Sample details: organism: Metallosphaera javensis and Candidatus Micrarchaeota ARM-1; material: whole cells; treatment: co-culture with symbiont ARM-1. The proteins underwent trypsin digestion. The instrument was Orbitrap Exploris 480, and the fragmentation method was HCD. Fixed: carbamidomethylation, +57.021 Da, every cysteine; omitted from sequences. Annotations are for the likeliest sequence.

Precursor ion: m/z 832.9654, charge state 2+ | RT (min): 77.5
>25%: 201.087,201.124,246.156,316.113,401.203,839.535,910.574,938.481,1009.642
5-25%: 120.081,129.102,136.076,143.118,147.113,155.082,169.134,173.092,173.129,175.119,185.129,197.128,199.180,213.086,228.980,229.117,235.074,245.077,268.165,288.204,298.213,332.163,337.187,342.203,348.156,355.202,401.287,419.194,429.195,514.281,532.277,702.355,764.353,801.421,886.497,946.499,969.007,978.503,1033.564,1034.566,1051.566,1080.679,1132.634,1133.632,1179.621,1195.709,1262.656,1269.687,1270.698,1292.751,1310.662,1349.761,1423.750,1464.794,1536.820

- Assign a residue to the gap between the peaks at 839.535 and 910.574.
  The observed gap, 71.039, agrees with the residue mass of alanine (A), 71.037.

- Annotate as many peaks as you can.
  173.129 -> a2, 175.119 -> y1, 201.124 -> b2, 268.165 -> int(VAP), 288.204 -> y2, 342.203 -> int(LLD), 401.287 -> y3, 839.535 -> y7, 910.574 -> y8, 1009.642 -> y9, 1080.679 -> y10, 1195.709 -> y11, 1292.751 -> y12, 1464.794 -> y14

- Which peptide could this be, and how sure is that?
  SLDGPN[+0.9840]AVAPLLDLIR (prob. 99%)

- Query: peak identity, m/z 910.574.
  The peak at m/z 910.574 belongs to y8, i.e. the last 8 residues (APLLDLIR), charge 1+.

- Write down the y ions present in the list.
  y1, y2, y3, y7, y8, y9, y10, y11, y12 and y14.

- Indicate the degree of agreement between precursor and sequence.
  The mass error is +1.1 ppm, as the calculated m/z is 832.9645.

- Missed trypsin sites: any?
  The peptide contains none.